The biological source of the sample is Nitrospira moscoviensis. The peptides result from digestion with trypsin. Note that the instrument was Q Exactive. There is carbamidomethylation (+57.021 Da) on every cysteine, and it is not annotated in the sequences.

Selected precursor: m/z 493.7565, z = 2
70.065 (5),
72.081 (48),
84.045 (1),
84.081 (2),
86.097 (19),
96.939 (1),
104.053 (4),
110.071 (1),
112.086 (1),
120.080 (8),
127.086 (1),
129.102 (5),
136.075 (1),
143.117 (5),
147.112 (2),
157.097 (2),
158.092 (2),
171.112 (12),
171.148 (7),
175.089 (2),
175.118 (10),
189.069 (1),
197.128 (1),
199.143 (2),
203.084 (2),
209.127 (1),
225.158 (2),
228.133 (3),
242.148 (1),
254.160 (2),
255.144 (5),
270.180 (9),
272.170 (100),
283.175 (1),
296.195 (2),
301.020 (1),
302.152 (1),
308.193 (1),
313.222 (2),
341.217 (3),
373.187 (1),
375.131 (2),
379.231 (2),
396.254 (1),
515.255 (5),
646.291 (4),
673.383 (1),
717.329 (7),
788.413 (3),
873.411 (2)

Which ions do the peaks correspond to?
175.118	y1
272.170	y2
515.255	y5
646.291	y6
717.329	y7
873.411	y9
171.112	b2
270.180	b3
341.217	b4
158.092	y1-NH3
254.160	y2-H2O
255.144	y2-NH3
143.117	a2
313.222	a4
129.102	int GV-CO
157.097	int GV
175.089	int AM-CO
189.069	int MG
203.084	int AM
228.133	int GVA
302.152	int VAM
375.131	int MGAD
70.065	Imm-P
72.081	Imm-V
86.097	Imm-L/I
104.053	Imm-M
112.086	Imm-R-NH3

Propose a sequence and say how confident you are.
{"LGVAMGADPR": "high"}

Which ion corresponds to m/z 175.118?
The peak at m/z 175.118 is the ion y1, which here means the last residue (R), charge 1+.

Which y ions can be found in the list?
y1, y2, y5, y6, y7 and y9.

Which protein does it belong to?
Glycerol-3-phosphate dehydrogenase [NAD(P)+] (gpsA, A0A0K2G7I1), residues 231 to 240.